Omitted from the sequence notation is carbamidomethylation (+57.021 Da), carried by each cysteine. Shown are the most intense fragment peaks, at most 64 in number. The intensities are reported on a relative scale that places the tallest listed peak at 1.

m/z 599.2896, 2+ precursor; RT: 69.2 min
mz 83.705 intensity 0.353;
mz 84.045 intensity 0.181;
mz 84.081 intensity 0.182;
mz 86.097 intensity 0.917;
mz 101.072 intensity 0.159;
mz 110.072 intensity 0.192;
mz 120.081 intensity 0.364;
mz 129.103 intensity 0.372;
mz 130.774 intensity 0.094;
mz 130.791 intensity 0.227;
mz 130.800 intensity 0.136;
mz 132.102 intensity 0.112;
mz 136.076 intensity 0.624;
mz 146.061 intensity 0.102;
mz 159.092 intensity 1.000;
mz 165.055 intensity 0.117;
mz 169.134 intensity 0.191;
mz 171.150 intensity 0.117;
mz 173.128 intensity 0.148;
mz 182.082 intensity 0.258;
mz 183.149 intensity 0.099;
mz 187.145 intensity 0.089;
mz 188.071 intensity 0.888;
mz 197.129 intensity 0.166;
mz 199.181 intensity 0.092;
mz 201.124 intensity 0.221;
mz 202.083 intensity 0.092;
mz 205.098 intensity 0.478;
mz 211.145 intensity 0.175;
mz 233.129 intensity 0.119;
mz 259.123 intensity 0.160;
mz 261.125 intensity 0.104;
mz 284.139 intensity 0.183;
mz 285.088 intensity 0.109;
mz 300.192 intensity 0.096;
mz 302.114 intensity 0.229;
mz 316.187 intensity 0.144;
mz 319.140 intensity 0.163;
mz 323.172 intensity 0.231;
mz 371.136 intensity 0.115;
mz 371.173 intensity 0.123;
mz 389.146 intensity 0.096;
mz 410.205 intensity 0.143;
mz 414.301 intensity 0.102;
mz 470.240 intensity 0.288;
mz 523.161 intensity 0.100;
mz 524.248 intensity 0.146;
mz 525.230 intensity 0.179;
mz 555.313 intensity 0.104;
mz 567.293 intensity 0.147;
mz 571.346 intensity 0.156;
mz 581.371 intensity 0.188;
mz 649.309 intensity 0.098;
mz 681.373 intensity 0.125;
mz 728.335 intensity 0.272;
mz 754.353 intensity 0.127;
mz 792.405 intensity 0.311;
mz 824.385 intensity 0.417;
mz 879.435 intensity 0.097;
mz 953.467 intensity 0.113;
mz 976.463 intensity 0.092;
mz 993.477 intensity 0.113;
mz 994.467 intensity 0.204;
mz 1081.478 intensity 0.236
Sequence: VPWSPPQSNW (confidence 0.99)
Chemical formula: C57H76N14O15 | Calculated mass: 1196.5615 Da | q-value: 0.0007
Annotation:
| m/z | ion |
|---|---|
| 205.098 | y1 |
| 319.140 | y2 |
| 728.335 | y6 |
| 197.129 | b2 |
| 470.240 | b4 |
| 567.293 | b5 |
| 792.405 | b7 |
| 879.435 | b8 |
| 993.477 | b9 |
| 302.114 | y2-NH3 |
| 389.146 | y3-NH3 |
| 1081.478 | y9-NH3 |
| 169.134 | a2 |
| 323.172 | int(PPQ) |
| 371.173 | int(PWS) |
| 410.205 | int(SPPQ) |
| 524.248 | int(PPQSN) |
| 84.045 | imm Q-NH3 |
| 101.072 | imm Q |
| 159.092 | imm W |

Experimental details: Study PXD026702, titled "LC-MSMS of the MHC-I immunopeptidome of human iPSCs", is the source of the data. Taxon: Homo sapiens. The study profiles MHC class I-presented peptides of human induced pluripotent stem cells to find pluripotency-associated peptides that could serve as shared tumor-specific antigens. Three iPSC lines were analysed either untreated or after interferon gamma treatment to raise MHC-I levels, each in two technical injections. Prep note: protease digestion skipped. Spectra were acquired on Q Exactive HF.